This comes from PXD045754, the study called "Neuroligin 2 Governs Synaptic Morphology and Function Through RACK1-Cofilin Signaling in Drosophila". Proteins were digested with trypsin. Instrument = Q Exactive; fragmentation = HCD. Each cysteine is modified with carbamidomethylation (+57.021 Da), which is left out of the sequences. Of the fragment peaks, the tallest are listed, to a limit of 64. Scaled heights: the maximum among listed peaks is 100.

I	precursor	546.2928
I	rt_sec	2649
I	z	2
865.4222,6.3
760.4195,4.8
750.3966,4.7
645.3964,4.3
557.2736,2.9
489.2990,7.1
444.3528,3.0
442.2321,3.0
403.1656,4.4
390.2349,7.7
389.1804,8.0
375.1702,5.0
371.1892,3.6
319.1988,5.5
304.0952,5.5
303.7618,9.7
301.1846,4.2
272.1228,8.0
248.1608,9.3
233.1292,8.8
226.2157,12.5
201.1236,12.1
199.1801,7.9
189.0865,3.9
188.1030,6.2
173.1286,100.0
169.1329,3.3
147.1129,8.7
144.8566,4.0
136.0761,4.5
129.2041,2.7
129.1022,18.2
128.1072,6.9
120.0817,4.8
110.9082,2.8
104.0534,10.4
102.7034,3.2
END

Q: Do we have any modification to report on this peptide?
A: No, none.

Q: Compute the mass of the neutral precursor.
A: M = (m/z − 1.00728) × 2 = 1090.571 Da.

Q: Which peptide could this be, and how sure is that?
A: SIMDGVVAATK (confident)

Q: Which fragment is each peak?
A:
- 104.0534: immonium M
- 129.1022: y1-H2O
- 147.1129: y1
- 173.1286: a2
- 201.1236: b2
- 248.1608: y2
- 272.1228: int DGV
- 301.1846: y3-H2O
- 304.0952: int MDG
- 319.1988: y3
- 390.2349: y4
- 403.1656: int MDGV
- 489.2990: y5
- 645.3964: y7
- 760.4195: y8

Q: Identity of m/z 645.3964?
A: For m/z 645.3964, the assignment is y7: the last 7 residues (GVVAATK), charge 1+.